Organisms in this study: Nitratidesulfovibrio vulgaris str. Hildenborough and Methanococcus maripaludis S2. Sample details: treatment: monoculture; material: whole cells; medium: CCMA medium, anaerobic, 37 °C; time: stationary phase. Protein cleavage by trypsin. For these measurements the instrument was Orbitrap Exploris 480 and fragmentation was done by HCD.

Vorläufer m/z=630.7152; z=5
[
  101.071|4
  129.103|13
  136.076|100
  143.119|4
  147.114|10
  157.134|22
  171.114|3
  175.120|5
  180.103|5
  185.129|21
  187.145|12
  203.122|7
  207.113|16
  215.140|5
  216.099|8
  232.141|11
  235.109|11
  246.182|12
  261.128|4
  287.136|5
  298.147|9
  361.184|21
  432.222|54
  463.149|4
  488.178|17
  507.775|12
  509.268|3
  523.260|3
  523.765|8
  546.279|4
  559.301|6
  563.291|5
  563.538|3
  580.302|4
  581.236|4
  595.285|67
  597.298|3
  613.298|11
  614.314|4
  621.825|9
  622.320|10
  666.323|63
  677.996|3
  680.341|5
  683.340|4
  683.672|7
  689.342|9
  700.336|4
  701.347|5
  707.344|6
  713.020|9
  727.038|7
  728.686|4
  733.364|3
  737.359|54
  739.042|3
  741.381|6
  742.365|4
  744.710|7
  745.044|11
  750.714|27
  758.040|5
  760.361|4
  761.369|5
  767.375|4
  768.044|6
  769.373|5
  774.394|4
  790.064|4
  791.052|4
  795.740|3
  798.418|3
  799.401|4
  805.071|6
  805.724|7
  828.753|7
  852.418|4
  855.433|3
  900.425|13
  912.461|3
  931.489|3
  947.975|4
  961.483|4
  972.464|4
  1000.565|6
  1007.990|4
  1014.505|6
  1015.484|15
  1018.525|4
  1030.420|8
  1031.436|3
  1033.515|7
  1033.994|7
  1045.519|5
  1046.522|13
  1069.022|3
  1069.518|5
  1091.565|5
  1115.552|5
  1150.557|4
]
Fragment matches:
mz,ion
175.120,y1
232.141,y2
361.184,y3
432.222,y4
595.285,y5
298.147,y5 2+
666.323,y6
737.359,y7
900.425,y8
1069.022,y19 2+
713.020,y19 3+
185.129,b2
912.461,b10
700.336,b14 2+
727.038,b21 3+
750.714,b22 3+
805.071,b23 3+
828.753,b24 3+
798.418,y15-H2O 2+
523.260,b6-H2O
157.134,a2
207.113,int AY-CO
216.099,int SQ
235.109,int AY
287.136,int SQA
101.071,immonium Q
136.076,immonium Y
1069.518,y19 2+ iso1
Candidate sequences:
1) LAGNGQGEGKTRDDHSKVISQAYAAYAEGR [strong]
Molecular formula: C132H209N43O47
Calculated monoisotopic mass: 3148.5286 Da
Error: +3.5 ppm
Matched intensity: 57%
Bond coverage: 13 of 29
Protein match: A-type ATP synthase subunit B (atpB, Q6LYE6)
Organism: Methanococcus maripaludis
Measured neutral mass: 3148.540 Da
Order not shown by the fragments: L1-A2, G3-K10, R12-D14, H15-Q21